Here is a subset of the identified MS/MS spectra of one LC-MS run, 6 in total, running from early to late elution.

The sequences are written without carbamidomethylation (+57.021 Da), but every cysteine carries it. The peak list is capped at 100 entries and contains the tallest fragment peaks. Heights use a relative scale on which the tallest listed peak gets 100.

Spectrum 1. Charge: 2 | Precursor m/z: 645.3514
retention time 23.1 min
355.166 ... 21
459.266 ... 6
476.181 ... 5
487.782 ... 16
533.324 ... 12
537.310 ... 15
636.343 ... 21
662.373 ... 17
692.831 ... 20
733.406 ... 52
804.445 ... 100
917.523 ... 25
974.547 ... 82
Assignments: y4 533.324 | y5 662.373 | y6 733.406 | y7 804.445 | y8 917.523 | y8++ 459.266 | y9 974.547 | y9++ 487.782 | y10++ 537.310 | b4-H2O 355.166 | p-H2O++ 636.343
Potential peptides:
#1 ESVGLAAEMVKR (confidence 99%)
Explained intensity: 94%
Neutral mass: 1288.688 Da
Order not shown by the fragments: E1-S2, M9-R12

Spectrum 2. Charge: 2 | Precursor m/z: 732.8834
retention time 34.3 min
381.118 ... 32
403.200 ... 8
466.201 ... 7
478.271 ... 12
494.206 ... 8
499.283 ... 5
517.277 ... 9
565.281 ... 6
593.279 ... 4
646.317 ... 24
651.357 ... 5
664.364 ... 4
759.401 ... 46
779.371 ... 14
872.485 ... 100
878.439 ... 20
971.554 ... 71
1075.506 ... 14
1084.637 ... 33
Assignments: y4 517.277 | y5 646.317 | y6 759.401 | y7 872.485 | y8 971.554 | y9 1084.637 | y11++ 651.357 | b3 381.118 | b4 494.206 | b5 593.279 | a5 565.281
Potential peptides:
#1 YGCLVLIENVER (confidence 99%)
Explained intensity: 80%
Neutral mass: 1463.752 Da
Order not shown by the fragments: G2-C3, N9-R12

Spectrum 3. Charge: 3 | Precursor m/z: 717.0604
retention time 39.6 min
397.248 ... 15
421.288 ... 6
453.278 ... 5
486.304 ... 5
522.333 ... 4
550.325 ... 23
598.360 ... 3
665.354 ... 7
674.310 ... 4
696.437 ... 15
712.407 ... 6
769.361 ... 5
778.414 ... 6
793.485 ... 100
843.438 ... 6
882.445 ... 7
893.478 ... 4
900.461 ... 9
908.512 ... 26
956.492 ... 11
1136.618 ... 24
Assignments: y6 696.437 | y7 793.485 | y7++ 397.248 | y8 908.512 | y10 1136.618 | b7 598.360 | b8 712.407 | b9 843.438 | b10 900.461 | b10-H2O 882.445 | int PPILE 550.325
Potential peptides:
#1 IIAGTAANMGIDIDPPILEPK (confidence 90%)
Explained intensity: 80%
Neutral mass: 2148.159 Da
Order not shown by the fragments: I1-A7, D12-I13, P16-K21

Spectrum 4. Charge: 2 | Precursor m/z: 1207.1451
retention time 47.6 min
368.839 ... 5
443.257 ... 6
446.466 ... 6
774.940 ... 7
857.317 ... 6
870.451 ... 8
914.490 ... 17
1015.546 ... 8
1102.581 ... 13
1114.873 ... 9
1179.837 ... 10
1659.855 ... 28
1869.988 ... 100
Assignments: y8 914.490 | y9 1015.546 | y10 1102.581 | y15 1659.855 | y17 1869.988 | b4 443.257
Potential peptides:
#1 LSEITPLSELLDSTPEAVETLR (confidence 90%)
Explained intensity: 78%
Neutral mass: 2412.276 Da
Order not shown by the fragments: L1-I4, P6-L7, S8-D12, P15-R22

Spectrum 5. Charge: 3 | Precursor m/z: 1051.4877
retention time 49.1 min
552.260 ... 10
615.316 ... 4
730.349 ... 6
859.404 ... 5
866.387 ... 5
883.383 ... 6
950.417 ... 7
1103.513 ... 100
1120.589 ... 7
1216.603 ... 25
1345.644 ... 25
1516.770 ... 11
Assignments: y5 615.316 | y6 730.349 | y7 859.404 | y9 1103.513 | y9++ 552.260 | y10 1216.603 | y11 1345.644 | b7 883.383
Potential peptides:
#1 TFYNLEDFYGNAMQIELPFEDQSQPR (confidence 90%)
Explained intensity: 86%
Neutral mass: 3151.441 Da
Order not shown by the fragments: T1-D7, F8-I15, P18-F19, Q22-R26

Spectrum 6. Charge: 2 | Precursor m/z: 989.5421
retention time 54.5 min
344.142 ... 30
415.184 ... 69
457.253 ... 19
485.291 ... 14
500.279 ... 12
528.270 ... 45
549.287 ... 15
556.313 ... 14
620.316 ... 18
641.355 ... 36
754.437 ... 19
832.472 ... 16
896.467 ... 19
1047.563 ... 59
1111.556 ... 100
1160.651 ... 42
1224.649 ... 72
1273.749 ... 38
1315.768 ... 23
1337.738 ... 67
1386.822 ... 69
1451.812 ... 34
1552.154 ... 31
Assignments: y4 549.287 | y5 620.316 | y7 896.467 | y9 1111.556 | y10 1224.649 | y11 1337.738 | b3 344.142 | b4 415.184 | b5 528.270 | b6 641.355 | b7 754.437 | y7-CH4SO 832.472 | y9-CH4SO 1047.563 | y10-CH4SO 1160.651 | y12-CH4SO 1386.822
Potential peptides:
#1 DDIAIILLSQYIANM[Oxidation]IR (confidence 99%)
Explained intensity: 78%
Neutral mass: 1977.070 Da
Order not shown by the fragments: D1-I3, S9-Q10, Y11-I12, N14-R17

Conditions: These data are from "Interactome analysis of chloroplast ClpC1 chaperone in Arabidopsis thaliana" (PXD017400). The sample was obtained from Arabidopsis thaliana. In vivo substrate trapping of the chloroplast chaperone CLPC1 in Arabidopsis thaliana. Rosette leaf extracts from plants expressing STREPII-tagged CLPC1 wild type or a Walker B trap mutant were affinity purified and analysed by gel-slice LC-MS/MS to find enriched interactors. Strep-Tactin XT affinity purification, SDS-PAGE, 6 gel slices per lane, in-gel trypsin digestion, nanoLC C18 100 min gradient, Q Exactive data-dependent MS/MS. The sample: material: rosette leaf, StrepTactin affinity eluate. Peptides were produced with trypsin as the protease. Data were collected on Q Exactive.